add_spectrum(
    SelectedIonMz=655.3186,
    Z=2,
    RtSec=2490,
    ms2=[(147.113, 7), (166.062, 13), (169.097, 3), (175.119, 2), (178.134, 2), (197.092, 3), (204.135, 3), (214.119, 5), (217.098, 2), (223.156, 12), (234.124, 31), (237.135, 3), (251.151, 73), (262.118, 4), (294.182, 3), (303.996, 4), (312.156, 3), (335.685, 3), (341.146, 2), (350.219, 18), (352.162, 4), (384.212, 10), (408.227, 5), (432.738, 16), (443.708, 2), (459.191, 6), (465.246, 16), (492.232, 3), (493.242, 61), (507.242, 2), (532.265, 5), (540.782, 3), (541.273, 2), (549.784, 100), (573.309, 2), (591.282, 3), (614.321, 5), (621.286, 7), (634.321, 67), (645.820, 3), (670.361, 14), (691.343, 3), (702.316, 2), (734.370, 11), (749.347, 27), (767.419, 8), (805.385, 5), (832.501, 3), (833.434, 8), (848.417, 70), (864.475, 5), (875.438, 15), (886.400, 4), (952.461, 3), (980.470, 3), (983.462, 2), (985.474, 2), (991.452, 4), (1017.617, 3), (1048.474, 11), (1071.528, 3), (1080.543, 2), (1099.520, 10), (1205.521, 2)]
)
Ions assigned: 147.11 [y1], 204.14 [y2], 312.16 [b3-18], 459.19 [b4-18], 507.24 [y5], 621.29 [y6], 734.37 [y7], 833.43 [y8], 980.47 [y9]
Call: ESLM(ox)VLNSSEGK, 0.90
Elemental formula: C53H92N14O22S
Calculated mass: 1308.6231 Da
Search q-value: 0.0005
From protein: Nesprin-2 (SYNE2, F1MF78)
Protein positions: 2068-2079
Protein's organism: Bos taurus
Apparently also in the isolation window: VNPFRPGDSEPPPAAGAQR [z=3] - 175.12 [y1], 214.12 [b2], 573.31 [y6], 670.36 [y7], 767.42 [y8], 864.48 [y9], 1080.54 [y11], 1099.52 [b10]

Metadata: Sample organism: Bos taurus. Sample details: material: testes parenchyma. Proteins were proteolysed with trypsin. Data were collected with HCD fragmentation on Q Exactive.